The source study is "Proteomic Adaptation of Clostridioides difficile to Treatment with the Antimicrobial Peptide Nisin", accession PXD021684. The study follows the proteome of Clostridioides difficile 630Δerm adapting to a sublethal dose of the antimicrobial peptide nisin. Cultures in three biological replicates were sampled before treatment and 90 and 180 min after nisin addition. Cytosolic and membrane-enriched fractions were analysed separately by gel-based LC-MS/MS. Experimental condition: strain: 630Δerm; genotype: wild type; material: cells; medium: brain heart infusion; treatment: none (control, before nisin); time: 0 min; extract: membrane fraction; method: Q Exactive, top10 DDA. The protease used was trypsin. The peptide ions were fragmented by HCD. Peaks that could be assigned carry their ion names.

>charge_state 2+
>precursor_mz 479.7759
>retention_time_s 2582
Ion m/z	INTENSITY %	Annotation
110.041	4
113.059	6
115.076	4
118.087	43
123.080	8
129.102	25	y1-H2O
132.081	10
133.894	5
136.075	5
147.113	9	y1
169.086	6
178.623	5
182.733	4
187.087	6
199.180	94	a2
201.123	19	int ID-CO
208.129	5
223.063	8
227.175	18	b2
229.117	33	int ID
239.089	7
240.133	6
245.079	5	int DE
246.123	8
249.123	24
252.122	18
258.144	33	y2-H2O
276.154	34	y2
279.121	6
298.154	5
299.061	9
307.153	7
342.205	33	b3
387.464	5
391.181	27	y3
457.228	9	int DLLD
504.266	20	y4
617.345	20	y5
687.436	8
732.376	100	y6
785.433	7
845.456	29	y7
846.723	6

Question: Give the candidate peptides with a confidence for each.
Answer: IIDLLDEK (confidence 0.99)

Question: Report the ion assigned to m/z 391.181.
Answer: The identity of the m/z 391.181 peak is y3: the last 3 residues (DEK), charge 1+.